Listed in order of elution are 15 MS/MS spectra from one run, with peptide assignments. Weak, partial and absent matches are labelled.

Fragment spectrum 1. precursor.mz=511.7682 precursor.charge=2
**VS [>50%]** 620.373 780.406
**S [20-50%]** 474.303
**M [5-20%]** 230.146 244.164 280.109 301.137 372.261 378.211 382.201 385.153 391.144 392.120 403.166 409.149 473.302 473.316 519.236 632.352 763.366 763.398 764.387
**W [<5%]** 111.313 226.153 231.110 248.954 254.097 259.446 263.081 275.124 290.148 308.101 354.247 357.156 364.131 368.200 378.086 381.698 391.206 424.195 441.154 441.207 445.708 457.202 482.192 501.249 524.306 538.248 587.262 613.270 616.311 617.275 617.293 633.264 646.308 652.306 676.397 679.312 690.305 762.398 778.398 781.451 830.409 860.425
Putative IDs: {"EIC[+57.0215]FTKPK": 0.99}
Annotated peaks: 244.164 = y2, 372.261 = y3, 473.302 = y4, 620.373 = y5, 780.406 = y6, 403.166 = b3, 226.153 = y2-H2O, 354.247 = y3-H2O, 762.398 = y6-H2O, 763.366 = y6-NH3, 381.698 = y6-H2O(2+), 382.201 = y6-NH3(2+), 385.153 = b3-H2O, 633.264 = b5-H2O, 391.144 = internal C[+57.0215]FT-H2O, 409.149 = internal C[+57.0215]FT

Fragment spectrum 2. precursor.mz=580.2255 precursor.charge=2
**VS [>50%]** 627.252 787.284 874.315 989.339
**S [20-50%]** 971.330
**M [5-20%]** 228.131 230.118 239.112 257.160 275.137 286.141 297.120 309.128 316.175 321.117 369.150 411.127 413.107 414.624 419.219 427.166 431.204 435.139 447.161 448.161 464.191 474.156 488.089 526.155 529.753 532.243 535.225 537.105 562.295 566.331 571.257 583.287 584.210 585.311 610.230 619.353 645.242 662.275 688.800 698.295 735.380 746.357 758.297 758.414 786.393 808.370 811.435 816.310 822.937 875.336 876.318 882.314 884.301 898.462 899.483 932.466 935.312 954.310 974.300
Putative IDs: {"GLDSC[+57.0215]YC[+57.0215]ER": 0.99}
Annotated peaks: 464.191 = y3, 627.252 = y4, 787.284 = y5, 874.315 = y6, 989.339 = y7, 286.141 = b3, 447.161 = y3-NH3, 610.230 = y4-NH3, 971.330 = y7-H2O, 526.155 = internal DSC[+57.0215]Y

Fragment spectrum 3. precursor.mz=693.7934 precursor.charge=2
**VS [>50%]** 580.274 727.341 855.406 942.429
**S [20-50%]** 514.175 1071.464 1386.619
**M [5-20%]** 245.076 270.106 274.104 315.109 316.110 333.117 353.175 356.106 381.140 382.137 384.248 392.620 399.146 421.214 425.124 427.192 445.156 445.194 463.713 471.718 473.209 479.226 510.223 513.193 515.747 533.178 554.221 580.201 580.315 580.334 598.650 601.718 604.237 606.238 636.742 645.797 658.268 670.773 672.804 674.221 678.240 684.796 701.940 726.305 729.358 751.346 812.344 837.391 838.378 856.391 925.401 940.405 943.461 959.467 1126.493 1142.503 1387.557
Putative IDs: {"EDAESQFTC[+57.0215]TAK": 0.99}
Annotated peaks: 479.226 = y4, 580.274 = y5, 727.341 = y6, 855.406 = y7, 942.429 = y8, 471.718 = y8(2+), 1071.464 = y9, 1142.503 = y10, 245.076 = b2, 316.110 = b3, 445.156 = b4, 837.391 = y7-H2O, 838.378 = y7-NH3, 925.401 = y8-NH3, 514.175 = b5-H2O, 684.796 = p-H2O(2+)

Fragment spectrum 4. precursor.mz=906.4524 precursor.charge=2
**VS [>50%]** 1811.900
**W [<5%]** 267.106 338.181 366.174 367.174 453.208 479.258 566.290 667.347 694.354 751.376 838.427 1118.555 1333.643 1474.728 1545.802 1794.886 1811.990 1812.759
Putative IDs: {"HEVISQGGVTHTIDYR": 0.99}
Annotated peaks: 338.181 = y2, 453.208 = y3, 667.347 = y5, 1118.555 = y10, 1333.643 = y12, 1545.802 = y14, 267.106 = b2, 366.174 = b3, 479.258 = b4, 566.290 = b5, 694.354 = b6, 751.376 = b7, 1474.728 = b14, 1811.900 = p

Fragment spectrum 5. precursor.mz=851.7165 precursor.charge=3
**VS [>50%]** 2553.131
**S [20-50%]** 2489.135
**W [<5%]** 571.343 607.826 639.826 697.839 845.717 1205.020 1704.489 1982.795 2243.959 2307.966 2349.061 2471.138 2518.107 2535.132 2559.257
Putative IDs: {"GFC[+57.0215]TGSHINADDGM[+15.9949]EM[+15.9949]KVPVEVK": 0.60, "other": 0.40}
Annotated peaks: 571.343 = y5, 639.826 = y11(2+), 2349.061 = y21, 1982.795 = b18, 2307.966 = b21, 607.826 = y11-CH4SO(2+), 2243.959 = b21-CH4SO, 845.717 = p-H2O(3+), 2553.131 = p

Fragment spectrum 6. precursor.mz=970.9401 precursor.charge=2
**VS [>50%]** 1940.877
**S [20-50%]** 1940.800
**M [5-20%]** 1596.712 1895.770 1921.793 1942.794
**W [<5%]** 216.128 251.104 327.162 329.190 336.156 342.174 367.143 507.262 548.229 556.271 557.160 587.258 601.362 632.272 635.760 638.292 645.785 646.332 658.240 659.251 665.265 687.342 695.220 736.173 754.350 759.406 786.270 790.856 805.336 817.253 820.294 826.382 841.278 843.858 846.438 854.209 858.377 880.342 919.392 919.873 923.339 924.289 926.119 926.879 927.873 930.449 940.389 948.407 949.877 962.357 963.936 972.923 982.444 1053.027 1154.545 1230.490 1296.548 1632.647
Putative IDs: {"SKEPNC[+57.0215]SEYSLPIC[+57.0215]TR": 0.90}
Annotated peaks: 646.332 = y5, 759.406 = y6, 846.438 = y7, 1596.712 = y13, 556.271 = b5, 548.229 = b9(2+), 327.162 = b3-H2O, 1940.877 = p

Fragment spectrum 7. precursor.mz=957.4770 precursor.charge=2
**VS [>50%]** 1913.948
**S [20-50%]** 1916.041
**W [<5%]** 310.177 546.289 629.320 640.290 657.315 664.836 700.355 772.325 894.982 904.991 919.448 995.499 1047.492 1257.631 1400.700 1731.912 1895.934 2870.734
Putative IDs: {"LGQSEAAPLQHNMNIYK": 0.90}
Annotated peaks: 310.177 = y2, 919.448 = y7, 1047.492 = y8, 1257.631 = y10, 629.320 = y10(2+), 664.836 = y11(2+), 700.355 = y12(2+), 657.315 = b7, 995.499 = b10, 640.290 = b7-NH3, 1913.948 = p

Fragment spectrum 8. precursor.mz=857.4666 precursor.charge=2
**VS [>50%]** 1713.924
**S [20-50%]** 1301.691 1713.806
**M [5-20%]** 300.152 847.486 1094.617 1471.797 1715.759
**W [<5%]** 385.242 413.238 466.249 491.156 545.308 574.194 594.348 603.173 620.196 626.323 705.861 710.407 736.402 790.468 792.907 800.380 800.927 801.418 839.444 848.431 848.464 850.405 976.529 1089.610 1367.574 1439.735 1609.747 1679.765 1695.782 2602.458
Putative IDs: {"IEGLPDIEGPVKPGHR": 0.99}
Annotated peaks: 466.249 = y4, 594.348 = y5, 790.468 = y7, 847.486 = y8, 976.529 = y9, 1089.610 = y10, 545.308 = y10(2+), 1301.691 = y12, 1471.797 = y14, 736.402 = y14(2+), 800.927 = y15(2+), 300.152 = b3, 413.238 = b4, 385.242 = a4, 848.464 = p-H2O(2+), 1713.924 = p

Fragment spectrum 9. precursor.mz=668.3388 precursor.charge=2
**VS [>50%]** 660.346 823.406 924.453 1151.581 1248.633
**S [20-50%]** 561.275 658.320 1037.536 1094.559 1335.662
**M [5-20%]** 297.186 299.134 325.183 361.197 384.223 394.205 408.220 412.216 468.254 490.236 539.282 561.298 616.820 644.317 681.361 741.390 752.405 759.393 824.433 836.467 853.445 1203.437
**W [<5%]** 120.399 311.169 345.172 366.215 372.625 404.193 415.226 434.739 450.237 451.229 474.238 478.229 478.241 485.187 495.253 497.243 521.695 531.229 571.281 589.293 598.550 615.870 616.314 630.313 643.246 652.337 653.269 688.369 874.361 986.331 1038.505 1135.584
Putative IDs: {"SPGGLTYVAEWR": 0.99}
Annotated peaks: 361.197 = y2, 490.236 = y3, 561.275 = y4, 660.346 = y5, 823.406 = y6, 924.453 = y7, 1037.536 = y8, 1094.559 = y9, 1151.581 = y10, 1248.633 = y11, 299.134 = b4, 412.216 = b5, 394.205 = b5-H2O, 495.253 = b6-H2O, 658.320 = b7-H2O, 384.223 = a5, 1335.662 = p, 325.183 = internal PGGL, 589.293 = internal PGGLTY

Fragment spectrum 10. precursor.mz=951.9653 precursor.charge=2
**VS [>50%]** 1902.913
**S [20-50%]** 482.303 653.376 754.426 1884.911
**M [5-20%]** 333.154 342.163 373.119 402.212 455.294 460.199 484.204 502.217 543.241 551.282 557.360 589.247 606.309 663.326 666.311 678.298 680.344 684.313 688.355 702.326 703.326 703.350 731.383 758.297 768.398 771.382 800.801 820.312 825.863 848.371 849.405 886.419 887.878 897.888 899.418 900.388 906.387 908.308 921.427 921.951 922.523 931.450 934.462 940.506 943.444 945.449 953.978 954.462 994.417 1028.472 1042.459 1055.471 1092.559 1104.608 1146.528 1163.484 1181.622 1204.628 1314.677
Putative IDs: {"EGDSLSLTC[+57.0215]SVTGNPLPR": 0.90}
Annotated peaks: 482.303 = y4, 653.376 = y6, 754.426 = y7, 940.506 = y9, 1314.677 = y12, 502.217 = b5, 589.247 = b6, 702.326 = b7, 922.523 = y9-H2O, 484.204 = b5-H2O, 684.313 = b7-H2O, 943.444 = p-NH3(2+), 1902.913 = p

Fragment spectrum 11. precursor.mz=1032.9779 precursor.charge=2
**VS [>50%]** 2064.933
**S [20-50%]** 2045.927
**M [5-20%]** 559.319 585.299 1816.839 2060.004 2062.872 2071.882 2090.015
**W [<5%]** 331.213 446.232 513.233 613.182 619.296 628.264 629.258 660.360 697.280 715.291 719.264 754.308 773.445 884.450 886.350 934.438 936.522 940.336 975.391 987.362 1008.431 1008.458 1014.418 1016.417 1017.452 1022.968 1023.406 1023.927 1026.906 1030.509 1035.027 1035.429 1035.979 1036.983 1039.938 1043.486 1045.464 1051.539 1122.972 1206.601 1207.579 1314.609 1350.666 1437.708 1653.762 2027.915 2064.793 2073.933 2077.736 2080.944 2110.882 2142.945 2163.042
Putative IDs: {"FTYTDSGNQDYLTIDGVR": 0.99}
Annotated peaks: 331.213 = y3, 446.232 = y4, 559.319 = y5, 660.360 = y6, 773.445 = y7, 936.522 = y8, 1051.539 = y9, 1350.666 = y12, 1437.708 = y13, 1653.762 = y15, 1816.839 = y16, 513.233 = b4, 628.264 = b5, 715.291 = b6, 886.350 = b8, 1014.418 = b9, 697.280 = b6-H2O, 754.308 = b7-H2O

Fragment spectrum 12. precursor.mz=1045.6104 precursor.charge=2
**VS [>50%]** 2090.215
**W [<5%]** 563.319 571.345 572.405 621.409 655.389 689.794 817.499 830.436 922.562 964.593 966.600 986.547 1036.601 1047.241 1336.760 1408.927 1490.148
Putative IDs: {"IDKTIIEEAIPIVTGPKPR": 0.60, "other": 0.40}
Annotated peaks: 655.389 = y6, 964.593 = y9, 571.345 = b5, 1336.760 = b12, 922.562 = y17-H2O(2+), 1036.601 = p-H2O(2+), 2090.215 = p

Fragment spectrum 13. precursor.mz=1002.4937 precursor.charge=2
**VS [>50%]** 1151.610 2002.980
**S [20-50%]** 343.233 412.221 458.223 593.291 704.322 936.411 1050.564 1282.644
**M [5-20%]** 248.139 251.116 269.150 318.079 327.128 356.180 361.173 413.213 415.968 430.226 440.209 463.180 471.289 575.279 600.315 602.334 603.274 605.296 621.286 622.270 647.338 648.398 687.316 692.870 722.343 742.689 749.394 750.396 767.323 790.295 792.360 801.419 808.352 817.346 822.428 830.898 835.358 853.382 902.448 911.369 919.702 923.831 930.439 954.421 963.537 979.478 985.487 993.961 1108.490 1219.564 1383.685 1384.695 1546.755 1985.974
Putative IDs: {"EASGLYTMTSTLFMQPVK": 0.99}
Annotated peaks: 343.233 = y3, 471.289 = y4, 602.334 = y5, 749.394 = y6, 963.537 = y8, 1050.564 = y9, 1151.610 = y10, 1282.644 = y11, 1383.685 = y12, 1546.755 = y13, 902.448 = y16(2+), 458.223 = b5, 621.286 = b6, 722.343 = b7, 853.382 = b8, 954.421 = b9, 327.128 = b4-H2O, 440.209 = b5-H2O, 603.274 = b6-H2O, 704.322 = b7-H2O, 835.358 = b8-H2O, 936.411 = b9-H2O, 430.226 = a5, 593.291 = a6, 1384.695 = y12 iso1

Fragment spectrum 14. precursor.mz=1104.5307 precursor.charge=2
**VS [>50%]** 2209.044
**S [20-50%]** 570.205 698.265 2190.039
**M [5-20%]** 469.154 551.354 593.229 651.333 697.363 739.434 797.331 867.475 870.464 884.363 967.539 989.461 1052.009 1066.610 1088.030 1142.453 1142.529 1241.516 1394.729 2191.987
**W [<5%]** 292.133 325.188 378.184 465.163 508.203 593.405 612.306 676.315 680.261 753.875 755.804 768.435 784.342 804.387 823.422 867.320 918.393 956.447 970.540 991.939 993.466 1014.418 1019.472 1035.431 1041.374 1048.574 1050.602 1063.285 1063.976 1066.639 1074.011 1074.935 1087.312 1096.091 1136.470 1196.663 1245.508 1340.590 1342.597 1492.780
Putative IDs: {"TVTPLNLEVVEESVQTM[+15.9949]DTS": 0.90}
Annotated peaks: 469.154 = y4, 570.205 = y5, 698.265 = y6, 797.331 = y7, 884.363 = y8, 1142.453 = y10, 1241.516 = y11, 1340.590 = y12, 739.434 = b7, 967.539 = b9, 1066.610 = b10, 680.261 = y6-H2O, 1492.780 = b14-H2O, 325.188 = internal PLN, 465.163 = internal TM[+15.9949]DT

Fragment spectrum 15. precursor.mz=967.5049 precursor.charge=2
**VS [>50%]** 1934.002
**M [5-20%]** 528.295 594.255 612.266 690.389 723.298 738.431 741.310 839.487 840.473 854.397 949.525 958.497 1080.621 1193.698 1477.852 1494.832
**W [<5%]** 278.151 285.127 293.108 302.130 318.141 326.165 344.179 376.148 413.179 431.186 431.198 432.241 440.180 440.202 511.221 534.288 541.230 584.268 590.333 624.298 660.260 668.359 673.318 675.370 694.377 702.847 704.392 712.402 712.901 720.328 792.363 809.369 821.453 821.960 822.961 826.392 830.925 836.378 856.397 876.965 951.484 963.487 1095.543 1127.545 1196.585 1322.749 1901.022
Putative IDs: {"YEFATEILQTPIHLMK": 0.99}
Annotated peaks: 278.151 = y2, 528.295 = y4, 738.431 = y6, 839.487 = y7, 1080.621 = y9, 1193.698 = y10, 1322.749 = y11, 712.402 = y12(2+), 1494.832 = y13, 821.453 = y14(2+), 293.108 = b2, 440.180 = b3, 511.221 = b4, 612.266 = b5, 741.310 = b6, 854.397 = b7, 1095.543 = b9, 1196.585 = b10, 949.525 = y8-H2O, 876.965 = y15-H2O(2+), 594.255 = b5-H2O, 723.298 = b6-H2O, 836.378 = b7-H2O, 584.268 = a5, 826.392 = a7, 958.497 = p-H2O(2+), 1934.002 = p, 344.179 = internal TEI, 712.901 = y12(2+) iso1, 821.960 = y14(2+) iso1

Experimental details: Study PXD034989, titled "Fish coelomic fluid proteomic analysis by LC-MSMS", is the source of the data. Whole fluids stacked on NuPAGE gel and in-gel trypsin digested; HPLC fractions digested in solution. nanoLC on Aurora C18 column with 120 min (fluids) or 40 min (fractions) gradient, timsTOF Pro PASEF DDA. The peptides come from proteins digested with trypsin. The mass spectrometer was timsTOF Pro.